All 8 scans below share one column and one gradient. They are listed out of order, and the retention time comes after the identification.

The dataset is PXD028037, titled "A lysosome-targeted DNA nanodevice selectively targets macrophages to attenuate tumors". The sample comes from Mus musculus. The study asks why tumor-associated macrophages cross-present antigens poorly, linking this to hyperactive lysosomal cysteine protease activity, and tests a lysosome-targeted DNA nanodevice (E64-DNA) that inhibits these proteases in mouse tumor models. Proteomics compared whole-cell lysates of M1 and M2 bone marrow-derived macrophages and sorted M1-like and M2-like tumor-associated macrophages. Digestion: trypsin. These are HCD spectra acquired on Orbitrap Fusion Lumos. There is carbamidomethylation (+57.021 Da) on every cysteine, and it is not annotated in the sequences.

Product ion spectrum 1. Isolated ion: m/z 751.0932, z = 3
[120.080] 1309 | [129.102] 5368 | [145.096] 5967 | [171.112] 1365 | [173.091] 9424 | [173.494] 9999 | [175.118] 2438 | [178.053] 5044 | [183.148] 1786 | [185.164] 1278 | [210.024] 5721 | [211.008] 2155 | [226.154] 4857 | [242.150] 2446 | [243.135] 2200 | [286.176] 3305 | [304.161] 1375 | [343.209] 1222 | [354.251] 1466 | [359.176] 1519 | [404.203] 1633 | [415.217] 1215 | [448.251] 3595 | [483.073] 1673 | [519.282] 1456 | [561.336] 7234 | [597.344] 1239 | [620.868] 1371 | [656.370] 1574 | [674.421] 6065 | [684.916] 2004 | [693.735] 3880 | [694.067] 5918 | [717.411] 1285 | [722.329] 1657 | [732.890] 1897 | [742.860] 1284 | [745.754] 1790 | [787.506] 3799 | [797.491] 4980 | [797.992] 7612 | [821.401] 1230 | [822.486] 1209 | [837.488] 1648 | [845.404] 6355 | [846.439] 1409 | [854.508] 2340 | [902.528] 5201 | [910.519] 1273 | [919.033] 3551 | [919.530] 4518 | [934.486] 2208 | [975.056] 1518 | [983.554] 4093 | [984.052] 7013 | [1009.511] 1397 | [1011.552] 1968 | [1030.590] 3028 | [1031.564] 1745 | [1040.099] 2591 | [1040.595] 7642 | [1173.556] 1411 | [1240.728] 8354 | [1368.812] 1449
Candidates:
- TALEENPKKPIQDLLLSSVR | very strong
Peaks accounted for: [(173.091, "b2"), (1240.728, "y11"), (797.992, "y14^2+ isotope"), (561.336, "y5"), (984.052, "y17^2+ isotope"), (674.421, "y6"), (145.096, "a2"), (694.067, "y18^3+ isotope"), (902.528, "y8"), (797.491, "y14^2+"), (226.154, "int(PK)"), (919.530, "y16^2+ isotope"), (983.554, "y17^2+"), (693.735, "y18^3+"), (787.506, "y7"), (448.251, "y4"), (919.033, "y16^2+"), (286.176, "b3"), (1030.590, "y9"), (1040.099, "y18^2+"), (242.150, "int(IQ)"), (175.118, "y1"), (854.508, "y15^2+"), (243.135, "int(LE)"), (684.916, "y12^2+"), (1011.552, "b9"), (732.890, "b13^2+"), (354.251, "int(PKK)"), (1368.812, "y12"), (620.868, "y11^2+"), (717.411, "y19^3+"), (910.519, "y16-NH3^2+"), (343.209, "y3-H2O"), (415.217, "b4")]
RT: 119.7 min

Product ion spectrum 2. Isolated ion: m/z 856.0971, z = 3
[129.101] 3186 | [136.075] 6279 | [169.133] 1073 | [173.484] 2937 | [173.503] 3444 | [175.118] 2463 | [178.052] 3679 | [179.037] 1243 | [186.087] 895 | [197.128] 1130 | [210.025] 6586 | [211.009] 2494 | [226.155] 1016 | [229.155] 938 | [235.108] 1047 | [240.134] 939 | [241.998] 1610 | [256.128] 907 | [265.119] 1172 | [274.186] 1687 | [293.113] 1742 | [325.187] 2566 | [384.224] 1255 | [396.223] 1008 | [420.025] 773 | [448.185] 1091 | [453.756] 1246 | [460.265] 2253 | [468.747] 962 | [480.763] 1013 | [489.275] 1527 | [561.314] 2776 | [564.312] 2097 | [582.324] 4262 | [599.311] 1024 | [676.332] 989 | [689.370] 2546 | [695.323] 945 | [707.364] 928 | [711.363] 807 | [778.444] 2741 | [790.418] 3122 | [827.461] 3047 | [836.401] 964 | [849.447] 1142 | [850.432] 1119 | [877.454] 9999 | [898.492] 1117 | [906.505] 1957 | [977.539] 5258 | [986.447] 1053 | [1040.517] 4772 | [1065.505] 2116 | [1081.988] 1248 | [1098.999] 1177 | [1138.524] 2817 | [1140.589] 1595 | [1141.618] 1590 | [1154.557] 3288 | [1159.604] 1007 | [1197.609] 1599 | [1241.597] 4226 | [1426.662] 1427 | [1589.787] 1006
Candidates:
- KPSAPTPVQAYGQSNYSTQTWVR | very strong
Peaks accounted for: [(877.454, "y7"), (136.075, "imm Y"), (977.539, "b10"), (1040.517, "y8"), (582.324, "b6"), (1241.597, "y10"), (1154.557, "y9"), (790.418, "y6"), (1138.524, "b21-NH3^2+"), (561.314, "y4"), (778.444, "b8"), (325.187, "int(PVQ)"), (689.370, "y5"), (175.118, "y1"), (460.265, "y3"), (564.312, "b6-H2O"), (906.505, "b9"), (274.186, "y2"), (1197.609, "b12"), (1140.589, "b11"), (489.275, "b10^2+"), (1426.662, "y12"), (384.224, "b4"), (453.756, "b9^2+"), (197.128, "int(PV)"), (850.432, "prec-NH3^3+"), (169.133, "int(PV-CO)"), (235.108, "int(AY)"), (599.311, "b12^2+"), (226.155, "b2"), (480.763, "b10-NH3^2+"), (396.223, "int(PVQA)"), (676.332, "y11-H2O^2+"), (836.401, "b16-H2O^2+"), (256.128, "int(PSA)"), (186.087, "int(GQ)")]
RT: 92.9 min

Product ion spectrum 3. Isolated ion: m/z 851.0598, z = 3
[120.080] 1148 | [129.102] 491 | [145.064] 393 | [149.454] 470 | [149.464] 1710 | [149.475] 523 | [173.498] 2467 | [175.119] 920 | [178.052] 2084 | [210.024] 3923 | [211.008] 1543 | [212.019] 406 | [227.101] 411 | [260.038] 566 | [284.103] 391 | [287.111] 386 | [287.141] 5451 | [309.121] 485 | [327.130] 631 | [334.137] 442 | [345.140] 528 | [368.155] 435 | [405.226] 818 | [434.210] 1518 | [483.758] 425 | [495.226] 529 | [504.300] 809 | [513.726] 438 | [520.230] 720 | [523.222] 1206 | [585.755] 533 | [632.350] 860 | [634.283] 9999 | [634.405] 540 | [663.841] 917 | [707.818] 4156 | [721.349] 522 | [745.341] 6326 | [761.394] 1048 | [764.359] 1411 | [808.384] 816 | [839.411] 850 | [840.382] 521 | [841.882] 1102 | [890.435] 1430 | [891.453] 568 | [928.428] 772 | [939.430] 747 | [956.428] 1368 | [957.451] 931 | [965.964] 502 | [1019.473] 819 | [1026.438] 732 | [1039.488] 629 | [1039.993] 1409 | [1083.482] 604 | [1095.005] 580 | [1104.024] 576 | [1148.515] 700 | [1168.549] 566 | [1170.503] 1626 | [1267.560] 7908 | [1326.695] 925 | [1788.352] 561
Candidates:
- ESQEFLRSPEAEEEEEQVMVR | very strong
Peaks accounted for: [(890.435, "b7"), (1039.993, "y17^2+ isotope"), (120.080, "imm F"), (761.394, "y6"), (957.451, "y16-NH3^2+"), (175.119, "y1"), (632.350, "y5"), (1019.473, "y8"), (405.226, "y3"), (504.300, "y4"), (1148.515, "y9"), (327.130, "b3-H2O"), (1039.488, "y17^2+"), (1095.005, "y18-H2O^2+"), (1104.024, "y18^2+"), (345.140, "b3"), (965.964, "y16^2+")]
RT: 100.1 min

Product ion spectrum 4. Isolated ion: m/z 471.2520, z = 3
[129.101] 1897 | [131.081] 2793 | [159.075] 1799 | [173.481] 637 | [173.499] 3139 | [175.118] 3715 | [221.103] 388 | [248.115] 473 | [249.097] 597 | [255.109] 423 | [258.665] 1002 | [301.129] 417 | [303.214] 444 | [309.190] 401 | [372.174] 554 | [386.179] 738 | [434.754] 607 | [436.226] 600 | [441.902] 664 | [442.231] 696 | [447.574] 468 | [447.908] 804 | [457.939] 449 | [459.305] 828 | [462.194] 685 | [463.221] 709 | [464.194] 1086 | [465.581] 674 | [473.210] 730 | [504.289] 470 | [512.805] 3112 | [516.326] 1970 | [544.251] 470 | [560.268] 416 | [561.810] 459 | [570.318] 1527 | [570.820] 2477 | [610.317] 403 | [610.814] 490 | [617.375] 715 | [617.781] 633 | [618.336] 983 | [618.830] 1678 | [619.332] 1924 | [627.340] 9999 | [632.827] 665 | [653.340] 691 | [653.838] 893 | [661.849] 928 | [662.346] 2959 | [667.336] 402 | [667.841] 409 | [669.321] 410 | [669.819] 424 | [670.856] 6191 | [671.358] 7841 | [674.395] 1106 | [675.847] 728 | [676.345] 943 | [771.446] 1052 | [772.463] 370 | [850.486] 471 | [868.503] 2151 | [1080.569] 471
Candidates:
- ASNDRPPGTGGVKR | very strong
Peaks accounted for: [(627.340, "y12^2+"), (671.358, "y13^2+ isotope"), (670.856, "y13^2+"), (175.118, "y1"), (512.805, "y10^2+"), (662.346, "y13-NH3^2+"), (131.081, "a2"), (868.503, "y9"), (516.326, "y5"), (619.332, "y12-NH3^2+ isotope"), (159.075, "b2"), (618.830, "y12-NH3^2+"), (570.318, "y11^2+"), (674.395, "y7"), (771.446, "y8"), (258.665, "y5^2+"), (618.336, "y12-H2O^2+"), (661.849, "y13-H2O^2+"), (459.305, "y4"), (386.179, "int(NDR)"), (473.210, "int(SNDR)"), (617.375, "y6"), (465.581, "prec-NH3^3+"), (434.754, "y9^2+"), (610.814, "b13-H2O^2+ isotope"), (850.486, "y9-H2O"), (544.251, "b5"), (504.289, "y10-NH3^2+"), (447.574, "y13^3+"), (561.810, "y11-NH3^2+"), (303.214, "y2"), (255.109, "b3-H2O"), (610.317, "b13-H2O^2+"), (309.190, "y6^2+")]
RT: 17.1 min

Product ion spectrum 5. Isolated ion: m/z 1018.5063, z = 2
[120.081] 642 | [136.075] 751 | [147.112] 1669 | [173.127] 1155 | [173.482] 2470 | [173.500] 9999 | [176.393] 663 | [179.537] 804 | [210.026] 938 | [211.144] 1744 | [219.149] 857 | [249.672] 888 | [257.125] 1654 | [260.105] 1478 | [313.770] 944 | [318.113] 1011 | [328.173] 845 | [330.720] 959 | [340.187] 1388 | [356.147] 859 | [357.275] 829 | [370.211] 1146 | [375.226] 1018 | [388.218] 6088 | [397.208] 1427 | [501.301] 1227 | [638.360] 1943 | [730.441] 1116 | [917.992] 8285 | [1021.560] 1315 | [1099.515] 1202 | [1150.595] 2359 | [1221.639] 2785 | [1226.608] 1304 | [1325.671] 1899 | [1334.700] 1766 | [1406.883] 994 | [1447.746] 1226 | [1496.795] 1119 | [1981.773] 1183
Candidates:
- DAMQQQLAEYQELLDIK | very strong
Peaks accounted for: [(1221.639, "y10"), (1150.595, "y9"), (1334.700, "y11"), (147.112, "y1"), (1021.560, "y8"), (730.441, "y6"), (375.226, "y3"), (318.113, "b3"), (136.075, "imm Y")]
RT: 169.7 min

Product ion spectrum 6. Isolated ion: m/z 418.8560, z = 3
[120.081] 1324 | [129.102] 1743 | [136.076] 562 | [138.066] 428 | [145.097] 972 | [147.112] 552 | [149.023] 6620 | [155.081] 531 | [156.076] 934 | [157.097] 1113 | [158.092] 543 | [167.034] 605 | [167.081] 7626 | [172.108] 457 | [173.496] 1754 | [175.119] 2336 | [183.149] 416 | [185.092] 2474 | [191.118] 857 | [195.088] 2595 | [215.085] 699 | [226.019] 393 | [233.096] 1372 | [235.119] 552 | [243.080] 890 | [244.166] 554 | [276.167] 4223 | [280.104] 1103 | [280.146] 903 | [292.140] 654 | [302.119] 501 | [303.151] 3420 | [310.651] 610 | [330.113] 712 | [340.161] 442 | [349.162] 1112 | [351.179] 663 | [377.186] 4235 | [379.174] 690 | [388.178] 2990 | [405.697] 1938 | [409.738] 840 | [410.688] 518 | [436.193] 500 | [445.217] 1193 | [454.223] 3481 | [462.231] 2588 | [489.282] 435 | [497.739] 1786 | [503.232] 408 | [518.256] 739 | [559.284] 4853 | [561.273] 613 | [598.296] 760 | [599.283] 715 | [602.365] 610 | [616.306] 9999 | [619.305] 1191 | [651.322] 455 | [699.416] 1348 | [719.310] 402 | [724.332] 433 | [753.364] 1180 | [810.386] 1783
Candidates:
- EMSPGHGPGETR | very strong
Peaks accounted for: [(616.306, "y6"), (167.081, "int(SP-H2O)"), (559.284, "y5"), (377.186, "y7^2+"), (276.167, "y2"), (454.223, "y9^2+"), (303.151, "y9^3+"), (195.088, "int(GH)"), (462.231, "y4"), (185.092, "int(SP)"), (175.119, "y1"), (405.697, "y8^2+"), (497.739, "y10^2+"), (810.386, "y8"), (233.096, "a2"), (445.217, "y9-H2O^2+"), (753.364, "y7"), (157.097, "int(SP-CO)"), (349.162, "int(PGHG)"), (280.146, "y5^2+"), (243.080, "b2-H2O"), (598.296, "y6-H2O"), (599.283, "y6-NH3"), (330.113, "b3-H2O"), (379.174, "int(SPGH)"), (292.140, "int(PGH)"), (158.092, "y1-NH3"), (155.081, "int(PG)")]
RT: 19.9 min

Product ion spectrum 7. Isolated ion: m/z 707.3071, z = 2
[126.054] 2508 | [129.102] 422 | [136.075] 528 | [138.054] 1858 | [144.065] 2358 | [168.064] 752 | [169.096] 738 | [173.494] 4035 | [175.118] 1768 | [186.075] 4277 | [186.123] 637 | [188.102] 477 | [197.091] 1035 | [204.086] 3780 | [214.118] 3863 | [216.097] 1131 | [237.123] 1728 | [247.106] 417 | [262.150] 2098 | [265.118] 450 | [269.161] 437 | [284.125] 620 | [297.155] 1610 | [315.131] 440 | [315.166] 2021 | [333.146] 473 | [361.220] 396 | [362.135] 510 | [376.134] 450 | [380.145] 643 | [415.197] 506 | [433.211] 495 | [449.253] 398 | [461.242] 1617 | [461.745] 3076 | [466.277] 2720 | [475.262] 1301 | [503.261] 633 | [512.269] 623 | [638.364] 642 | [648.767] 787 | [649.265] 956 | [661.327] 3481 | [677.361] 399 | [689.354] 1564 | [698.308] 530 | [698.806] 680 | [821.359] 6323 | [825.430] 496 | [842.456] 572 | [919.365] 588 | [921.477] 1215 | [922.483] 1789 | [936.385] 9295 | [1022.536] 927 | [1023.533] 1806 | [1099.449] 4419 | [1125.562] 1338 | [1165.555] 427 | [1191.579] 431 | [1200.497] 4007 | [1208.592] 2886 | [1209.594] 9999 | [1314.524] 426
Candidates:
- VNTYDCGENVSR | very strong
Peaks accounted for: [(936.385, "y8"), (821.359, "y7"), (1099.449, "y9"), (1200.497, "y10"), (214.118, "b2"), (661.327, "y6"), (262.150, "y2"), (315.166, "b3"), (175.118, "y1"), (237.123, "int(TY-CO)"), (297.155, "b3-H2O"), (475.262, "y4"), (216.097, "int(NT)"), (197.091, "b2-NH3"), (649.265, "y11-NH3^2+"), (648.767, "y11-H2O^2+"), (698.806, "prec-H2O^2+ isotope"), (380.145, "int(TYD)"), (186.123, "a2"), (919.365, "y8-NH3"), (698.308, "prec-H2O^2+"), (136.075, "imm Y"), (362.135, "int(TYD-H2O)"), (188.102, "int(NT-CO)"), (265.118, "int(TY)"), (1314.524, "y11"), (247.106, "int(TY-H2O)"), (361.220, "y3")]
RT: 33.8 min

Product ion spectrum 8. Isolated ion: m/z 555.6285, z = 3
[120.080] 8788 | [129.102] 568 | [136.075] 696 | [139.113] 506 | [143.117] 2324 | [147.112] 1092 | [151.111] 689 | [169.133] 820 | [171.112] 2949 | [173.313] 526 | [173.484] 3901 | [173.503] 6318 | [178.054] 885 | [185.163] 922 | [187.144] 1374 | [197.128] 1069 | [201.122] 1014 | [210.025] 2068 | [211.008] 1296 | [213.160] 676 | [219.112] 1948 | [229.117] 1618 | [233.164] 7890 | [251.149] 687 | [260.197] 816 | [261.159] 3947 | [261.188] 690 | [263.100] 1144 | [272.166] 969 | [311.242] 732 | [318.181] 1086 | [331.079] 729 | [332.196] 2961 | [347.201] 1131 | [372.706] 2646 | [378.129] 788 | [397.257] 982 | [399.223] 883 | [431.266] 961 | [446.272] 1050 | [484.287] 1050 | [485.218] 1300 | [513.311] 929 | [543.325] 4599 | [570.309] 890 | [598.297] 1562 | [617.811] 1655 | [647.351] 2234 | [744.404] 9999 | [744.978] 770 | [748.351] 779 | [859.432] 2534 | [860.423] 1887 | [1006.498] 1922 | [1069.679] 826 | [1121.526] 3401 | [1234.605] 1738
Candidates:
- LFAVLDFDPYSHIK | very strong
Peaks accounted for: [(744.404, "y6"), (120.080, "imm F"), (233.164, "a2"), (261.159, "b2"), (1121.526, "y9"), (332.196, "b3"), (171.112, "int(AV)"), (372.706, "y6^2+"), (859.432, "y7"), (143.117, "int(AV-CO)"), (647.351, "y5"), (219.112, "int(FA)"), (1006.498, "y8"), (1234.605, "y10"), (617.811, "y10^2+"), (229.117, "int(LD)"), (598.297, "int(PYSHI)"), (485.218, "int(PYSH)"), (263.100, "int(DF)"), (147.112, "y1"), (318.181, "int(FAV)"), (484.287, "y4"), (201.122, "int(LD-CO)"), (397.257, "y3"), (431.266, "b4"), (185.163, "int(VL-CO)"), (399.223, "int(AVLD)"), (260.197, "y2"), (378.129, "int(DFD)"), (136.075, "imm Y"), (251.149, "int(HI)"), (213.160, "int(VL)"), (129.102, "y1-H2O")]
RT: 157.4 min